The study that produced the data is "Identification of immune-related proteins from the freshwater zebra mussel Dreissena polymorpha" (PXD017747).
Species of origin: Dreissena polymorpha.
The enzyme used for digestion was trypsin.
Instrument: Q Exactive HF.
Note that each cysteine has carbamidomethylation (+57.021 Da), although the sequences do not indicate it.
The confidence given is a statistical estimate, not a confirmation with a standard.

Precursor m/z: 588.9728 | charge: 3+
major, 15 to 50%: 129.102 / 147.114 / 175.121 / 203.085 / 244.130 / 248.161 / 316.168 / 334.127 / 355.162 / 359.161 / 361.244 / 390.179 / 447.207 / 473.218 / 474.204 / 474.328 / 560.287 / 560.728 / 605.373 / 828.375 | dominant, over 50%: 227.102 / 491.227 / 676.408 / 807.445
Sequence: QNFTPEQIMAMLLTK (0.99)
PTMs: none | Formula: C78H129N19O23S2 | Mass error: +0.9 ppm | Backbone bonds with an ion: 9 of 14 | From protein: Uncharacterized protein (DPMN_113168, A0A9D4KHY8) | Location: 112-126 | Taxon: Dreissena polymorpha
Annotation: 147.114 = y1+, 248.161 = y2+, 361.244 = y3+, 474.328 = y4+, 605.373 = y5+, 676.408 = y6+, 807.445 = y7+, 390.179 = b3+, 491.227 = b4+, 129.102 = y1-H2O+, 473.218 = b4-H2O+, 474.204 = b4-NH3+, 203.085 = int. MA, 227.102 = int. PE, 316.168 = int. IMA, 334.127 = int. MAM, 355.162 = int. PEQ